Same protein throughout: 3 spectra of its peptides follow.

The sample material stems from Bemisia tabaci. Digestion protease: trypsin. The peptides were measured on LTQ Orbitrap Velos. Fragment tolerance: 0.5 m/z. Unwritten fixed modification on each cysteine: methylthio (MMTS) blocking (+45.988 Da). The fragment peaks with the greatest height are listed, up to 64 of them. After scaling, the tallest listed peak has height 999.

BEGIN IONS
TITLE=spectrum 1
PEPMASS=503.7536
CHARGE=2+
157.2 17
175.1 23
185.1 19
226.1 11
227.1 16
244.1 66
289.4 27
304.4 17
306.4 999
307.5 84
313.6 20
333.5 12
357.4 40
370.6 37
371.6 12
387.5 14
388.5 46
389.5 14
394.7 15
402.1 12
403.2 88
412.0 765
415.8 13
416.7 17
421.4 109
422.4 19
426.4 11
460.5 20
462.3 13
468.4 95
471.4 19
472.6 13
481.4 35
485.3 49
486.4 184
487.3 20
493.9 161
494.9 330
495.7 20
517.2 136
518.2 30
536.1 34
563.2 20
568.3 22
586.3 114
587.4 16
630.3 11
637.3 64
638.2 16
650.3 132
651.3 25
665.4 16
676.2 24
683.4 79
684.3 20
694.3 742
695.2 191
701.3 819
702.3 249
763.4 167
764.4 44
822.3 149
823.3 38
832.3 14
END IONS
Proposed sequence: ALKGTDDMR (0.99)
Marked peaks: y1 175.1, y7(2+) 412.0, y8(2+) 468.4, precursor-18(2+) 494.9, y4 536.1, b6-18 568.3, b6 586.3, b6+i 587.4, y5 637.3, y5+i 638.2, y6-18 676.2, b7-18 683.4, y6 694.3, y6+i 695.2, b7 701.3, b7+i 702.3, y7 822.3, y7+i 823.3

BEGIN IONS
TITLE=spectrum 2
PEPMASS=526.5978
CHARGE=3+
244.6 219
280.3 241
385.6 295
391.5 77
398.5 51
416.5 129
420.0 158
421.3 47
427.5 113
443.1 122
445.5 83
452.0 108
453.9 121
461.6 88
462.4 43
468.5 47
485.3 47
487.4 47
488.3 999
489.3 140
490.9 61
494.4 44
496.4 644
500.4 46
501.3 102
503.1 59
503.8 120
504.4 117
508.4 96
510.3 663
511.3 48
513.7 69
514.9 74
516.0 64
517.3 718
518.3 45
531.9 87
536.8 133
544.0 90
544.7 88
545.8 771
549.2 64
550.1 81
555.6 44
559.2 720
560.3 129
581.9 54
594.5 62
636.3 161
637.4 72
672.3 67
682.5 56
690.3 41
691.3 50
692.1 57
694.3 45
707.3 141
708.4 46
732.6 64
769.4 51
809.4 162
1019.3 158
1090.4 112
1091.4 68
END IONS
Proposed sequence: SKSIYDDPIAPSER (0.99)
Marked peaks: y4(2+) 244.6, y5(2+) 280.3, y7(2+) 385.6, y8(2+) 443.1, b8(2+) 453.9, y4 488.3, y4+i 489.3, y9(2+) 500.4, b9-18(2+) 501.3, b9(2+) 510.3, b10-18(2+) 536.8, b10(2+) 545.8, y5 559.2, y5+i 560.3, y10(2+) 581.9, b11(2+) 594.5, y6 672.3, b6 694.3, y7 769.4, b7 809.4, b9 1019.3, b10 1090.4, b10+i 1091.4

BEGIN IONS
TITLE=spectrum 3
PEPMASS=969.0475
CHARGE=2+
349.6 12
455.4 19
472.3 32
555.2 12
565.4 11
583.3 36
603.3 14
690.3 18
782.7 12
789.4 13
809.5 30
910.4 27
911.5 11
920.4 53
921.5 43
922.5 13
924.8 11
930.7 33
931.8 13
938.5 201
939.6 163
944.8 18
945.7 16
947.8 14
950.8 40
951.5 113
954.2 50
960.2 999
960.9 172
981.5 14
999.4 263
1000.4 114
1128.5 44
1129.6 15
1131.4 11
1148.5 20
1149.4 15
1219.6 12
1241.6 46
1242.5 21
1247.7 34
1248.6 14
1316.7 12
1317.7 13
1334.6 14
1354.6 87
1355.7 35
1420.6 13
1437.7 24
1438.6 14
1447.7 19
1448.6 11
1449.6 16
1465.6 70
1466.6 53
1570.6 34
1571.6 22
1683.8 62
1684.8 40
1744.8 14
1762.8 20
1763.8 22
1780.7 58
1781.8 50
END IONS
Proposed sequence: RPLSELLEPLVSMPISR (0.99)
Marked peaks: y4 472.3, b5 583.3, b7 809.5, a8 910.4, b8-18 920.4, b8 938.5, precursor-18(2+) 960.2, precursor-17(2+) 960.9, y9 999.4, y9+i 1000.4, y10 1128.5, y10+i 1129.6, y11 1241.6, y11+i 1242.5, b11 1247.7, b11+i 1248.6, y12 1354.6, y12+i 1355.7, a13 1437.7, y14 1570.6, y14+i 1571.6, y15 1683.8, y15+i 1684.8, y16 1780.7, y16+i 1781.8

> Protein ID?
Myofilin (BEMITA_LOCUS5618, A0A9P0AAH1).

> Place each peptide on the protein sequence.
ALKGTDDMR (29-37), SKSIYDDPIAPSER (66-79), RPLSELLEPLVSMPISR (252-268).

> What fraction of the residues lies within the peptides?
40 of 327 amino acid residues (12%).